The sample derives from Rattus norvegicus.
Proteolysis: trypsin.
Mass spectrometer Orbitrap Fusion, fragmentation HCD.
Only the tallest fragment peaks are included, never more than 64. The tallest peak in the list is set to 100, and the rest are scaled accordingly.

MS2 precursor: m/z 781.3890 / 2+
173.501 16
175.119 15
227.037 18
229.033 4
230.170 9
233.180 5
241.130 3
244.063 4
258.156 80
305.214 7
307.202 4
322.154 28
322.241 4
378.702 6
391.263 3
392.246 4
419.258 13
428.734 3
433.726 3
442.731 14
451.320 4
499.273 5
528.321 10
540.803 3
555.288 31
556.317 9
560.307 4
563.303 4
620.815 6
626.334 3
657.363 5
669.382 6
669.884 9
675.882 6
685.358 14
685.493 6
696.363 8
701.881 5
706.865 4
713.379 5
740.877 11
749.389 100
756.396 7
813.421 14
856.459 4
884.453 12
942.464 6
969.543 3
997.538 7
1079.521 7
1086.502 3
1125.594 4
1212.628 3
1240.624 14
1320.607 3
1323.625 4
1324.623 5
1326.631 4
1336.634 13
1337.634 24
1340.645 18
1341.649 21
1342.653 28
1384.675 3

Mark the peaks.
prec-CH4SO(2+) (749.389), y2-CH4SO (258.156), y2 (322.154), y1 (175.119), b8 (1240.624), y7-CH4SO (813.421), b3 (685.358), b5(2+) (442.731), b1 (419.258), b5 (884.453), a2 (528.321), b2 (556.317), b6 (997.538), whole tag (305.214), y9-CH4SO (1079.521), b4 (756.396), y8-CH4SO (942.464), b8(2+) (620.815), a3 (657.363), b6(2+) (499.273), b7 (1125.594), b7(2+) (563.303), a5 (856.459), a1 (391.263), a6 (969.543), b5-H2O(2+) (433.726), a8 (1212.628)

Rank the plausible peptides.
(tmtpro)-NHEAQIQDM(ox)R
P(correct): 99%
Could also be: none found

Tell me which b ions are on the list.
b1, b2, b3, b4, b5, b6, b7 and b8.